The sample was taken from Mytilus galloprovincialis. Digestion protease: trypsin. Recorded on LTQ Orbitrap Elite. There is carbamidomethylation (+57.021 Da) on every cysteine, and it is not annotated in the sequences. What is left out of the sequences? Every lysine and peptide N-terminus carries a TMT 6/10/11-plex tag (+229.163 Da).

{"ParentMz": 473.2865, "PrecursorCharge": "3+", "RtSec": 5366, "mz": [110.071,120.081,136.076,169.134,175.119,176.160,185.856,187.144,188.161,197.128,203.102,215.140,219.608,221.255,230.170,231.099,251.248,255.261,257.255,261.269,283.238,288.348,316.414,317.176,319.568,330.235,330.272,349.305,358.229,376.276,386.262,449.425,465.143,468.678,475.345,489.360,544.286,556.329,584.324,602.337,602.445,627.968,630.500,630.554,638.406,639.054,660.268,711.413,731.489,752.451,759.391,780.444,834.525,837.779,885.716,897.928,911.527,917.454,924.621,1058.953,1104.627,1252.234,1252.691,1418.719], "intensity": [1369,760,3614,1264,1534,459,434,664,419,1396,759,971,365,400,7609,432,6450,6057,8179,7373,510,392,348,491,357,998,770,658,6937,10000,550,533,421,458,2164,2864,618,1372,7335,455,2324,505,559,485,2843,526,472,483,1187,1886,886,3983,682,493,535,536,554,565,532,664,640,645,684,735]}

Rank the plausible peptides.
QPEPVYVK (fairly high, 95%)

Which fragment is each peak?
136.076 immonium Y | 230.170 cleaved tag | 330.235 a1 | 358.229 b1 | 376.276 y1 | 475.345 y2 | 556.329 a3 | 584.324 b3 | 638.406 y3 | 752.451 a5 | 780.444 b5 | 834.525 y5

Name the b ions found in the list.
b1, b3 and b5.

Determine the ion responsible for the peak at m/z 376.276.
At m/z 376.276: y1, corresponding to the last residue (K), charge 1+.